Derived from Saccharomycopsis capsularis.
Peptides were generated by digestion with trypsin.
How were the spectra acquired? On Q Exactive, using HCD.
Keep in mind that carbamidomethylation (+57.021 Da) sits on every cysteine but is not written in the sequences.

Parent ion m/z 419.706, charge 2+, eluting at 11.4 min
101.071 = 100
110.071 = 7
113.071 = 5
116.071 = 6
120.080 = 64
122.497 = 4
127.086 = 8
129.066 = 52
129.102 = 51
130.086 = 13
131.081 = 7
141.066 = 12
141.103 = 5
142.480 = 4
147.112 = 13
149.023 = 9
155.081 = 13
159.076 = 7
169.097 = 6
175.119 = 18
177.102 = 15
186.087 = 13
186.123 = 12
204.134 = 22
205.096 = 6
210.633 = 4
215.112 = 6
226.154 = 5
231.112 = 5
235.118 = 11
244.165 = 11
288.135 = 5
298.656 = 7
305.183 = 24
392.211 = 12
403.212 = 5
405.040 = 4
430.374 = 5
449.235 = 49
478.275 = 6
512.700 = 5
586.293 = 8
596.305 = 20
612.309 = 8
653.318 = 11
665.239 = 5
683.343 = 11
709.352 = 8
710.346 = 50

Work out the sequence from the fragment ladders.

The precursor ion at m/z 419.706 carries charge 2+, so its neutral mass is 837.397 Da.

We read the y series from the C-terminus, starting from water plus a proton (19.018):
y1 147.112: +128.094 = K
y2 204.134: +57.022 = G
y3 305.183: +101.049 = T
y4 392.211: +87.028 = S
y5 449.235: +57.024 = G
y6 596.305: +147.070 = F
y7 653.318: +57.013 = G
y8 710.346: +57.028 = G
Last y -> MH+ (whole peptide): 128.06 = possibly Q, or A + G (order not shown)

b series read N-terminus first; origin at a proton (1.007):
b? 129.066: +128.059 = possibly Q, or A + G (order not shown)
b? 186.087: +57.021 = G

Together the steps give {128.059}GGFGSTGK, with each open stretch written as its mass.

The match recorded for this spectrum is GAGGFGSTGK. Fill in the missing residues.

Gap 128.059 -> GA (128.059)
The whole peptide comes to 837.398 Da, against 837.397 measured.

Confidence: firm, 99%
Matched peaks: 101.07 a2+; 120.08 Imm-F; 129.07 b2+; 129.10 y1-H2O+; 130.09 y1-NH3+; 131.08 int. TG-CO; 141.07 int. TG-H2O; 147.11 y1+; 159.08 int. TG; 177.10 int. GF-CO; 186.09 b3+; 186.12 y2-H2O+; 204.13 y2+; 205.10 int. GF; 298.66 y6++; 305.18 y3+; 392.21 y4+; 449.24 y5+; 596.31 y6+; 653.32 y7+; 710.35 y8+